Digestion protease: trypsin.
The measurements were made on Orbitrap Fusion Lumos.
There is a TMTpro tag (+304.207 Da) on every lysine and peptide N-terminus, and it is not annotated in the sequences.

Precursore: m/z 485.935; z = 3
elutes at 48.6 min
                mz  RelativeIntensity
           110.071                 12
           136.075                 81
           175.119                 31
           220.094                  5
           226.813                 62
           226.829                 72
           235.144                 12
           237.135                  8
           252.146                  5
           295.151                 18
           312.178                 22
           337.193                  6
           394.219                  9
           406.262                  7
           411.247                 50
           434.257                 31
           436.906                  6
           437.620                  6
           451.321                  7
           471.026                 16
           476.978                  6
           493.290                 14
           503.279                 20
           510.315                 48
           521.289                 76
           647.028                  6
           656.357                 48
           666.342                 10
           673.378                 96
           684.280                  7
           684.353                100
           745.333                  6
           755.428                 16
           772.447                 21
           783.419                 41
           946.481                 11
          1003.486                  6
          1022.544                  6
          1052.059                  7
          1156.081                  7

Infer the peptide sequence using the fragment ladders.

From precursor m/z 485.935 and charge 3+, the neutral mass comes to 1454.783 Da.

y ions: C-terminus first, starting mass water plus a proton (19.018):
y1 175.119: +156.101 = R
y2 312.178: +137.059 = H
y3 411.247: +99.069 = V
y4 510.315: +99.068 = V
y5 673.378: +163.063 = Y
y6 772.447: +99.069 = V
y8 1022.544: +250.097 = a gap that may be C + F, or S + Y (this step gives no order)
How far from the last y ion to MH+? 433.25 = E with the terminal +304.21

b-ion series, N-terminus onward, starting at 1.007 (a proton):
b1 434.257: +433.250 = E with the terminal +304.21
b2 521.289: +87.032 = S
b3 684.353: +163.064 = Y
b4 783.419: +99.066 = V
b5 946.481: +163.062 = Y

Peptide match ESYVYVVHR; calc. mass 1454.784 Da.

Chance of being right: 99%
Peak labels: 684.353 b_3, 673.378 y_5, 136.075 Y immonium, 521.289 b_2, 411.247 y_3, 510.315 y_4, 656.357 a_3, 783.419 b_4, 175.119 y_1, 434.257 b_1, 312.178 y_2, 772.447 y_6, 503.279 b_2-H2O, 295.151 y_2-NH3, 755.428 y_6-NH3, 493.290 a_2, 110.071 H immonium, 946.481 b_5, 666.342 b_3-H2O, 394.219 y_3-NH3, 237.135 int(VH), 406.262 a_1, 337.193 y_5++, 1022.544 y_8